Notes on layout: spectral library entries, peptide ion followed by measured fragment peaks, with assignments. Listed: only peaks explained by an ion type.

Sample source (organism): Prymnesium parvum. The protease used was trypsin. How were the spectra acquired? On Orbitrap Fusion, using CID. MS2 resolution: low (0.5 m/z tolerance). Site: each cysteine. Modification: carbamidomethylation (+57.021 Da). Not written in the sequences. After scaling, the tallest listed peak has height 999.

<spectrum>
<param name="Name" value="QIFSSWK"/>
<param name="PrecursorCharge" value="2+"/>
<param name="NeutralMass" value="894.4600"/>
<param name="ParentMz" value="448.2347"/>
<mz>655.30 654.41 508.25 507.30 460.15 459.24 439.27 421.24 420.27 372.17 333.17 327.66 242.19 225.14 214.18</mz>
<RelativeIntensity>59 151 72 213 20 47 999 39 122 107 35 91 47 34 49</RelativeIntensity>
<assignment>"y_5 isotope" "y_5" "y_4 isotope" "y_4" "b_4-NH3 isotope" "b_4-NH3" "p-H2O 2+" "y_3 isotope" "y_3" "b_3-NH3" "y_2" "y_5 2+" "b_2" "b_2-NH3" "a_2"</assignment>
</spectrum>
How sure: secure, 99%

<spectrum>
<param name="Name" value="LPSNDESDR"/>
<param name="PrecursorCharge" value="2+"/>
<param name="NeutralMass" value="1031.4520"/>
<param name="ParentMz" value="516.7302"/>
<mz>919.44 858.41 822.37 804.34 735.37 621.23 527.26 507.67 506.25 460.17 412.22 384.28 377.14 273.12 272.13 211.20 183.18 175.16</mz>
<RelativeIntensity>84 117 343 41 77 87 65 759 143 999 132 41 78 85 46 74 64 386</RelativeIntensity>
<assignment>"y_8" "b_8" "y_7" "y_7-H2O" "y_6" "y_5" "b_5" "p-H2O 2+" "y_4" "y_8 2+" "b_4" "a_4" "y_3" "y_2-NH3" "y_2-H2O" "b_2" "a_2" "y_1"</assignment>
</spectrum>
How sure: secure, 99%

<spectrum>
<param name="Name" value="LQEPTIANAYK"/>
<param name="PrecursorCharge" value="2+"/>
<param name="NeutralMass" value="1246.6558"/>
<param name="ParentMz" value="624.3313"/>
<mz>1007.50 1006.53 878.50 877.48 762.35 736.43 682.34 615.26 567.83 566.31 503.77 495.21 372.23 371.24 354.20 310.21 242.13 225.13</mz>
<RelativeIntensity>421 999 380 999 50 162 41 111 57 130 42 102 138 549 42 49 461 134</RelativeIntensity>
<assignment>"y_9 isotope" "y_9" "y_8 isotope" "y_8" "y_7-H2O" "b_7-NH3" "b_6" "p-H2O 2+" "y_10 2+" "y_5" "y_9 2+" "y_4" "b_3 isotope" "b_3" "b_3-NH3" "y_2" "b_2" "b_2-NH3"</assignment>
</spectrum>
How sure: secure, 99%